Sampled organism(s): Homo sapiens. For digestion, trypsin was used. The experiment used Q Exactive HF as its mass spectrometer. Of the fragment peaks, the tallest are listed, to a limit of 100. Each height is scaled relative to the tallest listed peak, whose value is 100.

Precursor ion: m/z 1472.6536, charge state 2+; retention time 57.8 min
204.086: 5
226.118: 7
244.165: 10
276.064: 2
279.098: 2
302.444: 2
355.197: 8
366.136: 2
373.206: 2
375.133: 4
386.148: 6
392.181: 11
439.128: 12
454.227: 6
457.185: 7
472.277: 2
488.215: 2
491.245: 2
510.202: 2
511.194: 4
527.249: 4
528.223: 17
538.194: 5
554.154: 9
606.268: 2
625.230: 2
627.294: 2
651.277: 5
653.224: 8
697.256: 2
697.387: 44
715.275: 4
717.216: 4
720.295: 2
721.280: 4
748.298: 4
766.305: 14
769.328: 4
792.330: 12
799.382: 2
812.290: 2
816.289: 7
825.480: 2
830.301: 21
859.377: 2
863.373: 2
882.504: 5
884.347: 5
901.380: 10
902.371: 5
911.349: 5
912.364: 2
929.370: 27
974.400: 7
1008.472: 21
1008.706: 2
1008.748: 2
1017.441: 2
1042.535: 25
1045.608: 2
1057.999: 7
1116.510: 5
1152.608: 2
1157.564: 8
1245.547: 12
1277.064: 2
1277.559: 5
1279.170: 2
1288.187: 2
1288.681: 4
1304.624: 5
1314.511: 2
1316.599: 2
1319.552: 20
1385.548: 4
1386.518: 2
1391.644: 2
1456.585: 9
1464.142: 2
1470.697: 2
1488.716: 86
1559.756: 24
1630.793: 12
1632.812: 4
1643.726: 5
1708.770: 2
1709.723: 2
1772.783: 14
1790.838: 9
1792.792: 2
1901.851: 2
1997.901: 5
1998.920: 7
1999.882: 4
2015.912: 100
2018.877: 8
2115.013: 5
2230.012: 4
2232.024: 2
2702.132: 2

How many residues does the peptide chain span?
It contains 25 residues.

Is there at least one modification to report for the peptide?
Yes, namely carbamidomethylation on C5, carbamidomethylation on C10 and carbamidomethylation on C17.

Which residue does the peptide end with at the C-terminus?
Lysine, symbol K.

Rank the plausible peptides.
LYDYC(+57.02)DVPQC(+57.02)AAPSFDC(+57.02)GKPQVEPK
P(correct): 99%

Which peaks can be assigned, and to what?
int PQ: 226.118
y2: 244.165
int C(+57.02)D: 276.064
int YD: 279.098
y3-H2O: 355.197
y3: 373.206
int C(+57.02)DV: 375.133
int PQC(+57.02): 386.148
b3: 392.181
int DYC(+57.02): 439.128
int PQVE: 454.227
int PQC(+57.02)A: 457.185
y4: 472.277
int PQC(+57.02)AA: 528.223
int YC(+57.02)DV: 538.194
int DYC(+57.02)D: 554.154
b5-H2O: 697.256
y6: 697.387
b5: 715.275
b6-H2O: 812.290
y7: 825.480
b6: 830.301
y8: 882.504
a7: 901.380
b7-H2O: 911.349
b7: 929.370
y18²⁺: 1008.472
y9: 1042.535
y19²⁺: 1057.999
y10: 1157.564
y22²⁺: 1277.064
b22-H2O²⁺: 1277.559
y11: 1304.624
b10: 1314.511
b11: 1385.548
y12: 1391.644
b12: 1456.585
precursor-NH3²⁺: 1464.142
y13-H2O: 1470.697
y13: 1488.716
y14: 1559.756
y15: 1630.793
y16: 1790.838
y17-NH3: 1901.851
y18-H2O: 1997.901
y18-NH3: 1998.920
y18: 2015.912
y19: 2115.013
y20: 2230.012

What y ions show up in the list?
y2, y3, y4, y6, y7, y8, y9, y10, y11, y12, y13, y14, y15, y16, y18, y19, y20 and y22.

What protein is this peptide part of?
Plasminogen (PLG, P00747), residues 551 to 575.

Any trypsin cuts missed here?
The peptide contains none.

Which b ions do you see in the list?
b3, b5, b6, b7, b10, b11 and b12.